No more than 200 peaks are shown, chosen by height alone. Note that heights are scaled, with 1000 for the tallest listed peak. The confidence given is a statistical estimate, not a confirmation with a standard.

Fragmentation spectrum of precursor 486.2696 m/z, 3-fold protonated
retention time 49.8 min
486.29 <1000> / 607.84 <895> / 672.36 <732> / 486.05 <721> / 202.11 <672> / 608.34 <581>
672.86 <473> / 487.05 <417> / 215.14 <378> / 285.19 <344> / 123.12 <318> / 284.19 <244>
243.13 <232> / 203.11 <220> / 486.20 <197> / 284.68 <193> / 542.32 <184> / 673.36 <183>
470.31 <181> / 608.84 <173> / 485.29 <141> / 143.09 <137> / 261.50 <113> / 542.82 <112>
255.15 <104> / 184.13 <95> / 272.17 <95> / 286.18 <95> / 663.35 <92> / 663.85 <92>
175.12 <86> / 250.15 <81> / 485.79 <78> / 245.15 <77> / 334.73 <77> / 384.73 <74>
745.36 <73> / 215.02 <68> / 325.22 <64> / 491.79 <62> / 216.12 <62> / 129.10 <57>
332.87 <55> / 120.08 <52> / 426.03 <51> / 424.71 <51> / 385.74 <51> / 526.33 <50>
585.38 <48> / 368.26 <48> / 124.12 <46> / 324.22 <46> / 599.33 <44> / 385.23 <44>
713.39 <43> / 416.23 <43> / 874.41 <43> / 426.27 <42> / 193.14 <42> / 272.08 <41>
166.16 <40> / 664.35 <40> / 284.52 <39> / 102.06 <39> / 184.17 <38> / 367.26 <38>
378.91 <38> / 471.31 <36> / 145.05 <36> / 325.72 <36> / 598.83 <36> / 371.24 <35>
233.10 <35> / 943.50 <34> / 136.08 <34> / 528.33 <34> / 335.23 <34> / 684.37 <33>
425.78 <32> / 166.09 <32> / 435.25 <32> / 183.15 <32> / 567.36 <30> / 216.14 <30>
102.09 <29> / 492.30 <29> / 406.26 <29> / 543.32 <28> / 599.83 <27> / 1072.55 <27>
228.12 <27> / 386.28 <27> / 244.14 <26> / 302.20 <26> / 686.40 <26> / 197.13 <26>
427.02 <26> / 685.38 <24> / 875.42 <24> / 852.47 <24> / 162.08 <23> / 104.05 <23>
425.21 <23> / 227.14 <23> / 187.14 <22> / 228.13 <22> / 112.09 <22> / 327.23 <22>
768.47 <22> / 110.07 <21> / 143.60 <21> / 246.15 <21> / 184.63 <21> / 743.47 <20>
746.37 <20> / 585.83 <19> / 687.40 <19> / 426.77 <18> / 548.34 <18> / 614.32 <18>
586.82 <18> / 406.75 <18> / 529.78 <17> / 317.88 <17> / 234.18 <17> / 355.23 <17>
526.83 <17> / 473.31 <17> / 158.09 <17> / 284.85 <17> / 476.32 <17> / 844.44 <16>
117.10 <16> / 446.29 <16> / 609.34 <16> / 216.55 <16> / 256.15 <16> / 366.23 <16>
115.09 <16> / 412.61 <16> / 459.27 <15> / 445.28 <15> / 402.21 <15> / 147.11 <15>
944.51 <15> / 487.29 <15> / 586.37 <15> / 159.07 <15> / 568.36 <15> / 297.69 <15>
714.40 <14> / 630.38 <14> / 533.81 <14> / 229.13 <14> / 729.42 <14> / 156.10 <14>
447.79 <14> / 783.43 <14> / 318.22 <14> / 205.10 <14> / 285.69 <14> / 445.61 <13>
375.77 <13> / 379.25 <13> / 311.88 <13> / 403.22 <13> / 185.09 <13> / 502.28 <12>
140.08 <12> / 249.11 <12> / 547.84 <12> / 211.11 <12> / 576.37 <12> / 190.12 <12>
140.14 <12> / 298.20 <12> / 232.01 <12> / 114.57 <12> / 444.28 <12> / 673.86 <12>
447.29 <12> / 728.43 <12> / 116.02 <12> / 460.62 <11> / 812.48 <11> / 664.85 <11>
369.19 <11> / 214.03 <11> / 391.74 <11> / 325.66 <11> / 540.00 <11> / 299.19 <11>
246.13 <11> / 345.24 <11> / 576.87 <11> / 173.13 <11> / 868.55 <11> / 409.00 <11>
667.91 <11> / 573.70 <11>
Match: IEMTLRQDVVPR
Assignment confidence: 99%
Mods: none
Theoretical neutral mass: 1455.7868 Da
Matched intensity: 38%
Cleavages seen: 9 of 11
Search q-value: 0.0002
Protein: Peptidyl-prolyl cis-trans isomerase (Esi_0014_0052, D8LET8)
Protein positions: 20-31
Taxon: Ectocarpus siliculosus
Peak annotations:
175.12	y(1) +R
272.17	y(2) +P
371.24	y(3) +V
470.31	y(4) +V
713.39	y(6) +QD
491.79	y(8)^2 +LR
542.32	y(9)^2 +T
607.84	y(10)^2 +M
672.36	y(11)^2 +E
243.13	b(2) +IE
158.09	y(1)-NH3
255.15	y(2)-NH3
852.47	y(7)-NH3
533.81	y(9)-NH3^2
598.83	y(10)-H2O^2
599.33	y(10)-NH3^2
663.35	y(11)-H2O^2
215.14	a(2)
197.13	internal VP
205.10	internal MT-CO
233.10	internal MT
502.28	internal MTLR
102.06	E immonium
104.05	M immonium
112.09	R-NH3 immonium
216.14	a(2)+i
244.14	b(2)+i
256.15	y(2)-NH3+i
471.31	y(4)+i
492.30	y(8)^2+i
542.82	y(9)^2+i
543.32	y(9)^2+2i
599.83	y(10)-NH3^2+i
608.34	y(10)^2+i
608.84	y(10)^2+2i
609.34	y(10)^2+3i
663.85	y(11)-H2O^2+i
664.35	y(11)-H2O^2+2i
664.85	y(11)-H2O^2+3i
672.86	y(11)^2+i
673.36	y(11)^2+2i
673.86	y(11)^2+3i
714.40	y(6)+i

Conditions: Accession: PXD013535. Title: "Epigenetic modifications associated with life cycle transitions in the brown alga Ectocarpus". The sample originates from Ectocarpus siliculosus. Experimental condition: strain: Ec32; material: histones from isolated nuclei; extract: acid-extracted histones, SDS-PAGE gel band, protease digest. Protease: trypsin. Data were collected with HCD fragmentation on Q Exactive HF-X.